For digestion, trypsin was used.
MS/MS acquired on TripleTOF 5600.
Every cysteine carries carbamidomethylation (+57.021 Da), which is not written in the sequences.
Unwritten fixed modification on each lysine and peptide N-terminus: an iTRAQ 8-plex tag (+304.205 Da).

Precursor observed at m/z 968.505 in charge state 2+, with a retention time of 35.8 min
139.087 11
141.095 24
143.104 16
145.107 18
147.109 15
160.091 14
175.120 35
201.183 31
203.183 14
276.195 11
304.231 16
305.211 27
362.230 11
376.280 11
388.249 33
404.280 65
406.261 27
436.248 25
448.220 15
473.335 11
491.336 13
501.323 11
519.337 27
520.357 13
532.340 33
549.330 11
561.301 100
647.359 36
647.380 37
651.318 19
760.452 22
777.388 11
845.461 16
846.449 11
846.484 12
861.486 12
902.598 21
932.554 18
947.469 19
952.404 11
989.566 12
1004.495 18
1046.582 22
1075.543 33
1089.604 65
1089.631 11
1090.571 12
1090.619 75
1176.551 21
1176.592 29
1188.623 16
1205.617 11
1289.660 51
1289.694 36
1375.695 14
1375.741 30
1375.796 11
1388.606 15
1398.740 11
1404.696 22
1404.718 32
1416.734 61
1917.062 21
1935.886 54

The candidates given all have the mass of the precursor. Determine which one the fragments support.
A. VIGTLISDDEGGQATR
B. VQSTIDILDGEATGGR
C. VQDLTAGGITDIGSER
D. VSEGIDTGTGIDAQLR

VQDLTAGGITDIGSER, option C. Tally of matched b and y ions: 2 for A, 4 for B, 19 for C and 2 for D.

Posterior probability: 0.90
Interpreted peaks:
- 175.120: y1
- 448.220: y4
- 561.301: y5
- 777.388: y7
- 947.469: y9
- 1004.495: y10
- 1075.543: y11
- 1176.592: y12
- 1289.660: y13
- 1404.696: y14
- 404.280: b1
- 532.340: b2
- 647.359: b3
- 760.452: b4
- 861.486: b5
- 932.554: b6
- 989.566: b7
- 1046.582: b8
- 1375.741: b11
- 376.280: a1
- 305.211: tag ion